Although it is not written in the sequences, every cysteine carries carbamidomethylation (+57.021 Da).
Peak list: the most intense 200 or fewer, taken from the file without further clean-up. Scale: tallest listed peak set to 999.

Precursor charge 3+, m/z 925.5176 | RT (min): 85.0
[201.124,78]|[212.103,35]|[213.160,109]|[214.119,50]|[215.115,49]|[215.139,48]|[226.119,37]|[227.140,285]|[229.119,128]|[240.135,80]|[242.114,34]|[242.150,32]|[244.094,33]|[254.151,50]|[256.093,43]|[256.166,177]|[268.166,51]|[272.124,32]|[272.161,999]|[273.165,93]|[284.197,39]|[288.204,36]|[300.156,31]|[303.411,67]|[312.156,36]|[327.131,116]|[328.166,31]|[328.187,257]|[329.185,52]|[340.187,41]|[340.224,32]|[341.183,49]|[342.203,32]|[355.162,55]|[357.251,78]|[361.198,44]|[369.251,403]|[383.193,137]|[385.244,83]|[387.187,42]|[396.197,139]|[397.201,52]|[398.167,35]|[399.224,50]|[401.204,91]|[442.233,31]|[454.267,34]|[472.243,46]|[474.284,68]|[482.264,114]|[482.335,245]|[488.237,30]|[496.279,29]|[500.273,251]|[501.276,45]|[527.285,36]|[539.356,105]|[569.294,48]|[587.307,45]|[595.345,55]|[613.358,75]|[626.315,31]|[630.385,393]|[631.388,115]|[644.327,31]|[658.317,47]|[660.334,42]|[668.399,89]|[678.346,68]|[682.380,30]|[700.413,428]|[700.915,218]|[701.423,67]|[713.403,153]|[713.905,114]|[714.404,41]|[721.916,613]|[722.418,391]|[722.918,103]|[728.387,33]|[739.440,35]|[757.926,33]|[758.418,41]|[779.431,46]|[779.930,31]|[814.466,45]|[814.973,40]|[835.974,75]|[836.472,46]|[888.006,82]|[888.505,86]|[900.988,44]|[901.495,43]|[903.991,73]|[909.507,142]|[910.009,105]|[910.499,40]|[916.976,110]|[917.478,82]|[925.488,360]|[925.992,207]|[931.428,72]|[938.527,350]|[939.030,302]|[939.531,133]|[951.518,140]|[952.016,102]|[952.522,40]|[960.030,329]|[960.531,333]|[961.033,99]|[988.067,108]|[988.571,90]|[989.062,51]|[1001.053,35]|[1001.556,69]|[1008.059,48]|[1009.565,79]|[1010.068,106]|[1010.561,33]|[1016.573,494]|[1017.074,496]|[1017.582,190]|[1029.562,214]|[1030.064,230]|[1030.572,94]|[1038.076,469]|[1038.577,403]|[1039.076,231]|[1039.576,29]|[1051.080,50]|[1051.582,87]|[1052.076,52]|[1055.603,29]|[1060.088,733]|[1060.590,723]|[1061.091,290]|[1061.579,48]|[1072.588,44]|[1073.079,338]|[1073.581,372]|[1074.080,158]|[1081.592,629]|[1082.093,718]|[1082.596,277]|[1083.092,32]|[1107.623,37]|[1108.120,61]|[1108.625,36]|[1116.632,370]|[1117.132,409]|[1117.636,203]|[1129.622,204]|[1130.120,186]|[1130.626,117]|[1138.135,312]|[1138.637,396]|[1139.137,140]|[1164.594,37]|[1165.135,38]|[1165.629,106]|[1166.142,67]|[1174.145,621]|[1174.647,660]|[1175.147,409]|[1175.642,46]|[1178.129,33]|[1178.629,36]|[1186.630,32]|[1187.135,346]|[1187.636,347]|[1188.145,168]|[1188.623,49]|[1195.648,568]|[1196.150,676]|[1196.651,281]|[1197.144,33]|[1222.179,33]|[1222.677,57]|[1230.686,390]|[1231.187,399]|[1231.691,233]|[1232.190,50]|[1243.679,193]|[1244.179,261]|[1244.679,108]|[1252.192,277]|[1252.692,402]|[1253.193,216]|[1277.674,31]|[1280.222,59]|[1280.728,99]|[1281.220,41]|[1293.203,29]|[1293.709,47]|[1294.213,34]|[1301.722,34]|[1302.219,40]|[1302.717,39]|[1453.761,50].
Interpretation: TAVIDLSGVTFIDAAGK(carb)TLLDRLWR
Probability correct: 0.45
Measured neutral mass: 2773.531 Da
Peaks accounted for: 201.124 (internal LS); 213.160 (internal VI); 215.139 (internal TL); 229.119 (internal ID); 254.151 (b3-H2O); 272.161 (b3); 273.165 (b3 isotope); 284.197 (internal AVI); 300.156 (internal IDA); 328.187 (internal VID); 342.203 (internal IDL); 357.251 (a4); 361.198 (y2); 385.244 (b4); 399.224 (internal AVID); 474.284 (y3); 482.264 (b5-H2O); 500.273 (b5); 501.276 (b5 isotope); 595.345 (b6-H2O); 613.358 (b6); 630.385 (y4); 631.388 (y4 isotope); 682.380 (b7-H2O); 713.403 (y12-NH3^2+); 713.905 (y12-NH3^2+ isotope); 714.404 (y12-NH3^2+ 2nd isotope); 721.916 (y12^2+); 722.418 (y12^2+ isotope); 722.918 (y12^2+ 2nd isotope); 728.387 (y5-NH3); 779.431 (y13^2+); 779.930 (y13^2+ isotope); 835.974 (y14^2+); 836.472 (y14^2+ isotope); 900.988 (y15-NH3^2+); 901.495 (y15-NH3^2+ isotope); 909.507 (y15^2+); 910.009 (y15^2+ isotope); 951.518 (y16-NH3^2+); 952.016 (y16-NH3^2+ isotope); 952.522 (y16-NH3^2+ 2nd isotope); 960.030 (y16^2+); 960.531 (y16^2+ isotope); 961.033 (y16^2+ 2nd isotope); 1001.053 (y17-NH3^2+); 1001.556 (y17-NH3^2+ isotope); 1009.565 (y17^2+); 1010.068 (y17^2+ isotope); 1029.562 (y18-NH3^2+); 1030.064 (y18-NH3^2+ isotope); 1030.572 (y18-NH3^2+ 2nd isotope); 1038.076 (y18^2+); 1038.577 (y18^2+ isotope); 1039.076 (y18^2+ 2nd isotope); 1039.576 (y18^2+ 3rd isotope); 1055.603 (y8-NH3); 1072.588 (y19-H2O^2+); 1073.079 (b21^2+); 1073.581 (b21^2+ isotope); 1074.080 (b21^2+ 2nd isotope); 1081.592 (y19^2+); 1082.093 (y19^2+ isotope); 1082.596 (y19^2+ 2nd isotope); 1083.092 (y19^2+ 3rd isotope); 1129.622 (y20-NH3^2+); 1130.120 (y20-NH3^2+ isotope); 1130.626 (y20-NH3^2+ 2nd isotope); 1138.135 (y20^2+); 1138.637 (y20^2+ isotope); 1139.137 (y20^2+ 2nd isotope); 1187.135 (y21-NH3^2+); 1187.636 (y21-NH3^2+ isotope); 1188.145 (y21-NH3^2+ 2nd isotope); 1195.648 (y21^2+); 1196.150 (y21^2+ isotope); 1196.651 (y21^2+ 2nd isotope); 1197.144 (y21^2+ 3rd isotope); 1243.679 (y22-NH3^2+); 1244.179 (y22-NH3^2+ isotope); 1244.679 (y22-NH3^2+ 2nd isotope); 1252.192 (y22^2+); 1252.692 (y22^2+ isotope); 1253.193 (y22^2+ 2nd isotope); 1293.203 (y23-NH3^2+); 1293.709 (y23-NH3^2+ isotope); 1294.213 (y23-NH3^2+ 2nd isotope); 1301.722 (y23^2+); 1302.219 (y23^2+ isotope); 1302.717 (y23^2+ 2nd isotope)

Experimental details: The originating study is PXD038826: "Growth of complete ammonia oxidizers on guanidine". This sample is of Candidatus Nitrospira inopinata origin. Proteins were digested with trypsin. The instrument was Q Exactive HF, and the fragmentation method was HCD.